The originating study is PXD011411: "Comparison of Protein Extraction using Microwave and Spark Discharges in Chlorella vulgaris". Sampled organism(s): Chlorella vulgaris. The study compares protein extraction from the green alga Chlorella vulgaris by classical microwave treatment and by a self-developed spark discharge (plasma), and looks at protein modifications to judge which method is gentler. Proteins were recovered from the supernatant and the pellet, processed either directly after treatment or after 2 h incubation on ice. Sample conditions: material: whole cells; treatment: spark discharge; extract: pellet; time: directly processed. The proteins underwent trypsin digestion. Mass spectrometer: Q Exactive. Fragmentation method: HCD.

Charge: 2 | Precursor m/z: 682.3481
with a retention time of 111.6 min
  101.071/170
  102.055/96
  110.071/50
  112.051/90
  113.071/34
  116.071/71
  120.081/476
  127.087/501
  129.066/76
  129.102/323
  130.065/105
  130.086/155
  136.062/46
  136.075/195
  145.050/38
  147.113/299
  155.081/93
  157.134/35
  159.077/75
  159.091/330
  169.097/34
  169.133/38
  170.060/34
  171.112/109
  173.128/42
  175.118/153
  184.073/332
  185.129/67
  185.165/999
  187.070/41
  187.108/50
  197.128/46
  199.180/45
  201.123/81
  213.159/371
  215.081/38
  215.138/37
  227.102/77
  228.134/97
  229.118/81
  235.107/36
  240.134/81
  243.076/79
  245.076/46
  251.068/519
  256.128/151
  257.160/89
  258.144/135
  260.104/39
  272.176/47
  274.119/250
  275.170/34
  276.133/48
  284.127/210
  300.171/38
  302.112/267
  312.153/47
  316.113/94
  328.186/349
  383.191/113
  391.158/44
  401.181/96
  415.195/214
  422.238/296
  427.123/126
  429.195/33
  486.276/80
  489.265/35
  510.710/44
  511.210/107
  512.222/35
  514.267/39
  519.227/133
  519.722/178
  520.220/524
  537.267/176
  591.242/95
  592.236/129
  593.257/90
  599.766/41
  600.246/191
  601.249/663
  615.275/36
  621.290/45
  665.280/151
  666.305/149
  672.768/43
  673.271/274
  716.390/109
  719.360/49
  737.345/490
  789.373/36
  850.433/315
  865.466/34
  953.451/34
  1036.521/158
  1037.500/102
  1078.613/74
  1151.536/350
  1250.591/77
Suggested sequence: IVDWLAEDFQK - firm, 99%
Modified residues: none
Chemical formula: C64H94N14O19
Monoisotopic mass: 1362.6820 Da
Precursor mass error: -0.2 ppm
Backbone bonds with an ion: 10 of 10
Species: Chlorella vulgaris
Observed mass: 1362.682 Da
Peak labels: imm. Q = 101.07; imm. E = 102.06; imm. F = 120.08; y1-H2O = 129.10; y1-NH3 = 130.09; y1 = 147.11; imm. W = 159.09; a2 = 185.17; b2 = 213.16; y2-H2O = 257.16; y2-NH3 = 258.14; y2 = 275.17; internal AED = 316.11; b3 = 328.19; internal DFQ = 391.16; internal VDW = 401.18; internal DWL = 415.20; y3 = 422.24; internal LAED = 429.20; b4 = 514.27; y4 = 537.27; y5 = 666.31; y6 = 737.35; y7 = 850.43; y8 = 1036.52; y9 = 1151.54; y10 = 1250.59